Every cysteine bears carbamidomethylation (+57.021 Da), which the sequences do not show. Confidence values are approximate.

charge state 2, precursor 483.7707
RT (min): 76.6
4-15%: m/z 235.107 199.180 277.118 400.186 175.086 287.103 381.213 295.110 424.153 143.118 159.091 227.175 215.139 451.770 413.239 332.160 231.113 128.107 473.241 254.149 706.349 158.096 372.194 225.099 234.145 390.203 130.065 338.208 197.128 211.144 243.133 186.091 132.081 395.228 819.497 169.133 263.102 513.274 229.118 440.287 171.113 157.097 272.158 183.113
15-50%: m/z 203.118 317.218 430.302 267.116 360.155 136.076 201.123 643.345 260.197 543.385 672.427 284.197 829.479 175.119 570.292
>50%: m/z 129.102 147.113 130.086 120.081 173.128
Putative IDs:
1. M[Oxidation]FEILGIK [99%]
Monoisotopic mass: 965.5256 Da | Share of listed intensity explained: 55% | Bond coverage: 7 of 7 | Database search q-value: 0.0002 | Source protein: Iron compound ABC transporter, periplasmic iron compound-binding protein, putative (TDE_0748, Q73PP9) | Protein positions: 263-270 | Taxon: Treponema denticola
Annotated peaks:
y1 147.11
y2 260.20
y3 317.22
y4 430.30
y5 543.39
y6 672.43
y7 819.50
b2 295.11
b3 424.15
y1-H2O 129.10
y1-NH3 130.09
b2-CH4SO 231.11
b3-CH4SO 360.16
b4-CH4SO 473.24
b6-CH4SO 643.35
a2 267.12
parent-CH4SO++ 451.77
int ILG 284.20
int FEI-H2O 372.19
int FEI 390.20
int EILG 413.24
immonium F 120.08

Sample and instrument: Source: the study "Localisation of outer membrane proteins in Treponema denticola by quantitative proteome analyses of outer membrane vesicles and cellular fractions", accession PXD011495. The origin of the sample is Treponema denticola ATCC 35405. Conditions of this sample: strain: ATCC 35405. Cleavage enzyme: trypsin. Spectrometer: Q Exactive.